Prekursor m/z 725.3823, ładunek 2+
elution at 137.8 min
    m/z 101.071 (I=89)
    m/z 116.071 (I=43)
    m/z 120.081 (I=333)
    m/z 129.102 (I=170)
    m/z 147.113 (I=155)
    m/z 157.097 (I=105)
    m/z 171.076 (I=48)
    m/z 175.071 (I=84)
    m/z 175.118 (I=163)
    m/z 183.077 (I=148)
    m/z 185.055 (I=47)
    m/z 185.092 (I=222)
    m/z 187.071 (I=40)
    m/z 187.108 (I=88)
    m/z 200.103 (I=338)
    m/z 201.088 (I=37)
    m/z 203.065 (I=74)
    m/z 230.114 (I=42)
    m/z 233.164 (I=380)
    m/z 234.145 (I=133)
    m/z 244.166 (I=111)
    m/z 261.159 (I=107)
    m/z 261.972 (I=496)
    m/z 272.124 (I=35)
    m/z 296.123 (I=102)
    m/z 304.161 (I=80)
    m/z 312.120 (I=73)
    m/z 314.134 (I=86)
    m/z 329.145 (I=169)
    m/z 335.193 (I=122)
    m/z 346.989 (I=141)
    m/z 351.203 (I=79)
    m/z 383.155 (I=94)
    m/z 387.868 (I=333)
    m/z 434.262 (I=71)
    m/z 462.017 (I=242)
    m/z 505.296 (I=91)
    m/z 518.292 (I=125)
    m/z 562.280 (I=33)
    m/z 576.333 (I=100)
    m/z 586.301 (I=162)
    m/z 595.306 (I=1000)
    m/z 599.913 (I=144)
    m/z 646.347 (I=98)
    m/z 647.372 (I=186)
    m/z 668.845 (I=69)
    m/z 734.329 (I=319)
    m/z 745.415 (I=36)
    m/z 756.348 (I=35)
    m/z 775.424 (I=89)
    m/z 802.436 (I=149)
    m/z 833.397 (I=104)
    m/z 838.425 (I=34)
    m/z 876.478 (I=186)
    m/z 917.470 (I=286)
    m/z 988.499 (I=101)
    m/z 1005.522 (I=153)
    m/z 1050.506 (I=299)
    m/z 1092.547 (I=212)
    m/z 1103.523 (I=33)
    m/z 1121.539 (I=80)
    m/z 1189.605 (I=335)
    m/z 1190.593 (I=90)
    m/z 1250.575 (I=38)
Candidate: LFPSETQAAAVTSK - 0.99
Modified residues: none
Elemental formula: C64H104N16O22
Monoisotopic mass: 1448.7511 Da
Error: -0.7 ppm
Bonds covered: 13 of 13
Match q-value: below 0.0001
Peak annotations:
    m/z 101.071 (I=89) imm(Q)
    m/z 116.071 (I=43) ?
    m/z 120.081 (I=333) imm(F)
    m/z 129.102 (I=170) y1-H2O
    m/z 147.113 (I=155) y1
    m/z 157.097 (I=105) PS-CO internal
    m/z 171.076 (I=48) ?
    m/z 175.071 (I=84) ?
    m/z 175.118 (I=163) ?
    m/z 183.077 (I=148) ?
    m/z 185.055 (I=47) ?
    m/z 185.092 (I=222) PS internal
    m/z 187.071 (I=40) ?
    m/z 187.108 (I=88) ?
    m/z 200.103 (I=338) ?
    m/z 201.088 (I=37) ?
    m/z 203.065 (I=74) ?
    m/z 230.114 (I=42) TQ internal
    m/z 233.164 (I=380) a2
    m/z 234.145 (I=133) y2
    m/z 244.166 (I=111) ?
    m/z 261.159 (I=107) b2
    m/z 261.972 (I=496) ?
    m/z 272.124 (I=35) ?
    m/z 296.123 (I=102) PSE-H2O internal
    m/z 304.161 (I=80) ?
    m/z 312.120 (I=73) ?
    m/z 314.134 (I=86) PSE internal
    m/z 329.145 (I=169) ?
    m/z 335.193 (I=122) y3
    m/z 346.989 (I=141) ?
    m/z 351.203 (I=79) ?
    m/z 383.155 (I=94) ?
    m/z 387.868 (I=333) ?
    m/z 434.262 (I=71) y4
    m/z 462.017 (I=242) ?
    m/z 505.296 (I=91) y5
    m/z 518.292 (I=125) ?
    m/z 562.280 (I=33) ?
    m/z 576.333 (I=100) y6
    m/z 586.301 (I=162) y12-H2O²⁺
    m/z 595.306 (I=1000) y12²⁺
    m/z 599.913 (I=144) ?
    m/z 646.347 (I=98) ?
    m/z 647.372 (I=186) y7
    m/z 668.845 (I=69) y13²⁺
    m/z 734.329 (I=319) ?
    m/z 745.415 (I=36) ?
    m/z 756.348 (I=35) ?
    m/z 775.424 (I=89) y8
    m/z 802.436 (I=149) ?
    m/z 833.397 (I=104) ?
    m/z 838.425 (I=34) ?
    m/z 876.478 (I=186) y9
    m/z 917.470 (I=286) ?
    m/z 988.499 (I=101) y10-NH3
    m/z 1005.522 (I=153) y10
    m/z 1050.506 (I=299) ?
    m/z 1092.547 (I=212) y11
    m/z 1103.523 (I=33) ?
    m/z 1121.539 (I=80) ?
    m/z 1189.605 (I=335) y12
    m/z 1190.593 (I=90) ?
    m/z 1250.575 (I=38) ?
Another precursor seems to contribute: AQEAPDTGDTIFGK, charge 2, m/z 725.35; its peaks: b2 200.10, b3 329.15, y3 351.20, y8 838.43, y10 1050.51

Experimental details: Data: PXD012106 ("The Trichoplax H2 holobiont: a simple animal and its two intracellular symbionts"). Species of origin: Trichoplax sp. H2. Experimental condition: material: whole animals. Digestion was done with trypsin. Spectra were recorded on Q Exactive using HCD fragmentation.